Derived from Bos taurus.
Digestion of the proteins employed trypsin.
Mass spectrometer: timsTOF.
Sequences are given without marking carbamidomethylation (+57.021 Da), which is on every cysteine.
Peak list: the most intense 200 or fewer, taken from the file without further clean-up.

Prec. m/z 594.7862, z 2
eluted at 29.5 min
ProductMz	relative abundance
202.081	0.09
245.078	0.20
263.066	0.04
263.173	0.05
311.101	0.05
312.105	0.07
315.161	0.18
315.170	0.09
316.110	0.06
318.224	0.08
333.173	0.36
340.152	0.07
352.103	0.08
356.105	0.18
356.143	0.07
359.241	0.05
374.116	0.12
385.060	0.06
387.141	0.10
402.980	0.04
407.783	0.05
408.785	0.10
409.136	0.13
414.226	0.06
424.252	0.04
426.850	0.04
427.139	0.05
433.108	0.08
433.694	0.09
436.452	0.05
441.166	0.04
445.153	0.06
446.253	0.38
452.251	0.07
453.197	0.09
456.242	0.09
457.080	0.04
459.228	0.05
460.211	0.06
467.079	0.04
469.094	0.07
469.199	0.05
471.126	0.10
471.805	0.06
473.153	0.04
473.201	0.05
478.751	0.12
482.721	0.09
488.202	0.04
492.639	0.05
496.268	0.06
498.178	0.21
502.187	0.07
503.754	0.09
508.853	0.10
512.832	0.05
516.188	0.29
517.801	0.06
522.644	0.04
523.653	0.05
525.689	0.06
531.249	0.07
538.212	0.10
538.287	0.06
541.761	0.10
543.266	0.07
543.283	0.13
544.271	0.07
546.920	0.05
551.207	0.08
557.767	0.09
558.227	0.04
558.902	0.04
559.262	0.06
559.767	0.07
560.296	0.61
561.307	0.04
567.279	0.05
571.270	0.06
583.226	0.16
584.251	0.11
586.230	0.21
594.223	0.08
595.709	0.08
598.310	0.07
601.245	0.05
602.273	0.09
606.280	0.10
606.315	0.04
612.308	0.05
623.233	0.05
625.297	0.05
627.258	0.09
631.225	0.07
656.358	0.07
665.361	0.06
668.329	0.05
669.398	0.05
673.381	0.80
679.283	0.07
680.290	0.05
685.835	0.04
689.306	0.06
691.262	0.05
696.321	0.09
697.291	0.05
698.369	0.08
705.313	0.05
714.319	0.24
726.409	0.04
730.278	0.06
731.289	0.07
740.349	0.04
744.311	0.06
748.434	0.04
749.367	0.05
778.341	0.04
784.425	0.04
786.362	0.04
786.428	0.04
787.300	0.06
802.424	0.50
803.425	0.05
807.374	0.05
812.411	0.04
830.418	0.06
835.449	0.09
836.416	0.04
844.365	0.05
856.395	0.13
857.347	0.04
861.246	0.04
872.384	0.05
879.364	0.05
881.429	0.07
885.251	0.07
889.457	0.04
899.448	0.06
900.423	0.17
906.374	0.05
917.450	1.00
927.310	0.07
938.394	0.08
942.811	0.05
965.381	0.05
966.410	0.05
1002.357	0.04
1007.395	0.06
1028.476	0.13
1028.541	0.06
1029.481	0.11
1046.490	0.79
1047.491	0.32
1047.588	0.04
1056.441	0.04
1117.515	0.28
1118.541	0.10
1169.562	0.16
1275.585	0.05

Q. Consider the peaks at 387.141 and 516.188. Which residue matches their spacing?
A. A residue mass of 129.043, that of glutamate (E), matches the observed gap of 129.047.

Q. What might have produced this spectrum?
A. AAEDELNIEGK - 99%

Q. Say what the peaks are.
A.
- 917.450: y8
- 673.381: y6
- 1046.490: y9
- 560.296: y5
- 802.424: y7
- 446.253: y4
- 333.173: y3
- 1047.491: y9+i
- 516.188: b5
- 1117.515: y10
- 498.178: b5-H2O
- 315.161: y3-H2O
- 356.105: internal EDE-H2O
- 900.423: y8-NH3
- 1028.476: y9-H2O
- 856.395: b8
- 374.116: internal EDE
- 1029.481: y9-H2O+i
- 387.141: b4
- 543.266: y5-NH3
- 656.358: y6-NH3
- 559.767: y10(2+)+i
- 316.110: internal AED
- 445.153: internal AEDE
- 559.262: y10(2+)
- 899.448: y8-H2O
- 459.228: y8(2+)
- 803.425: y7+i

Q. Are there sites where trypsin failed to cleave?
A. The peptide contains none.

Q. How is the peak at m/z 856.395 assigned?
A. At m/z 856.395: b8, corresponding to the first 8 residues (AAEDELNI), charge 1+.